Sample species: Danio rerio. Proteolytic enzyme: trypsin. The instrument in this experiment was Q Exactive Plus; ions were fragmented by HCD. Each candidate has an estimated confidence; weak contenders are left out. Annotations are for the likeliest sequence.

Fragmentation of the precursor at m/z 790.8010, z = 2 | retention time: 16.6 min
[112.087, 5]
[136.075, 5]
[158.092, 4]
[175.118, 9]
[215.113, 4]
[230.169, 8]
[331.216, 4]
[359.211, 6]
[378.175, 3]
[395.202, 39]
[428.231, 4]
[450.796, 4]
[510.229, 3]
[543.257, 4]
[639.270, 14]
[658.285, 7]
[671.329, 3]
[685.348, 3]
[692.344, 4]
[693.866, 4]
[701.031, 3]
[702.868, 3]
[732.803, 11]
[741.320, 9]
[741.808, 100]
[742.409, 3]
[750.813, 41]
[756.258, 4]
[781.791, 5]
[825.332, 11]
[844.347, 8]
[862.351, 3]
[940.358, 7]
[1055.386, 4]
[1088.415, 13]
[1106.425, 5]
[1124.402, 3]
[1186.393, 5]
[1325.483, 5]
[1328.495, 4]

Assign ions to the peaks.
{"immonium R-17": 112.09, "immonium Y": 136.08, "y1-17": 158.09, "y1": 175.12, "y2-17": 215.11, "whole tag": 230.17, "a1": 331.22, "b1": 359.21, "y3-17": 378.18, "y3": 395.20, "b2-98": 428.23, "y4": 510.23, "b3-98": 543.26, "y5": 639.27, "b4-98": 658.29, "parent-98(2+)": 741.81, "b4": 756.26, "parent-18(2+)": 781.79, "y7": 825.33, "b6-98": 844.35, "y8": 940.36, "y9": 1055.39, "b8-98": 1088.42, "y10-98": 1124.40, "b8": 1186.39}

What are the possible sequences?
[TMT6plex]-ES[Phospho]DDADEDYGR - 0.99

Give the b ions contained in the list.
b1, b4 and b8.

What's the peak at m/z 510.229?
The annotation at m/z 510.229 is y4, which stands for the last 4 residues (DYGR), charge 1+.

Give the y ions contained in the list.
y1, y3, y4, y5, y7, y8 and y9.